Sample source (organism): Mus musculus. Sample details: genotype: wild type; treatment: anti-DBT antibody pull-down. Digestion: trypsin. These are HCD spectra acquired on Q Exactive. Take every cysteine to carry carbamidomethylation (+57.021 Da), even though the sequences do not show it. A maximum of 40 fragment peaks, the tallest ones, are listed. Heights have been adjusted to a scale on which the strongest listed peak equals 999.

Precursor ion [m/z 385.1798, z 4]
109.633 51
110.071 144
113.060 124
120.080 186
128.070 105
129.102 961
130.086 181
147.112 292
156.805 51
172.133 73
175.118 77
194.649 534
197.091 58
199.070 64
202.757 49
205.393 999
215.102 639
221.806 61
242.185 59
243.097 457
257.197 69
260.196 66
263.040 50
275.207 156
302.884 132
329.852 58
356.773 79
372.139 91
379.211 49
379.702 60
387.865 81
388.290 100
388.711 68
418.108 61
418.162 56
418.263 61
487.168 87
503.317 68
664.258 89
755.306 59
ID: [+26.0157]-SEEDM[+15.9949]KGSEDLKK
Posterior probability: 85%
PTMs: an acetaldehyde adduct on the N-terminus and oxidation on M5; Calculated monoisotopic mass: 1536.6978 Da; Error: -5.0 ppm; Share of listed intensity explained: 57%; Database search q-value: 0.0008; Source protein: Myoglobin (Mb, P04247); Protein's organism: Mus musculus
Matched peaks:
y1	147.112
y2	275.207
y3	388.290
y3^2	194.649
y4	503.317
y7^2	388.711
b2	243.097
b3	372.139
b4	487.168
y1-H2O	129.102
y1-NH3	130.086
y2-H2O	257.197
y7-H2O^2	379.702
a2	215.102
internal-LK	242.185